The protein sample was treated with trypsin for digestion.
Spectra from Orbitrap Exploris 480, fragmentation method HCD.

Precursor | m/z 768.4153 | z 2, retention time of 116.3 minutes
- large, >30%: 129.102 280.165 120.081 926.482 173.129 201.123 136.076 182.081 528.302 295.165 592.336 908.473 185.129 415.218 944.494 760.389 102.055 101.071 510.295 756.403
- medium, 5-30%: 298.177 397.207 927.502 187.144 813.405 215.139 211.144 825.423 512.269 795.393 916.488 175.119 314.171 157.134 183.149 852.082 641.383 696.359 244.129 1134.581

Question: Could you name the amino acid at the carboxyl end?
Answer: Y (tyrosine).

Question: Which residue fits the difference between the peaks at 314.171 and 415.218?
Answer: Here the gap is 101.047, a match for threonine (T) with its residue mass of 101.048.

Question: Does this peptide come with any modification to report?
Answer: No, nothing to report.

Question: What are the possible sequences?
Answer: IAETILDSTPLSIY
Conf.: near certain

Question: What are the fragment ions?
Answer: 102.055 = imm. E, 136.076 = imm. Y, 157.134 = a2, 182.081 = y1, 185.129 = b2, 280.165 = int PLS-H2O, 295.165 = y2, 298.177 = int PLS, 314.171 = b3, 397.207 = b4-H2O, 415.218 = b4, 510.295 = b5-H2O, 528.302 = b5, 592.336 = y5, 641.383 = b6, 926.482 = b9-H2O, 944.494 = b9

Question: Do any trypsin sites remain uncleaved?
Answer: None.

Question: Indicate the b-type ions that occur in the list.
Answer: b2, b3, b4, b5, b6 and b9.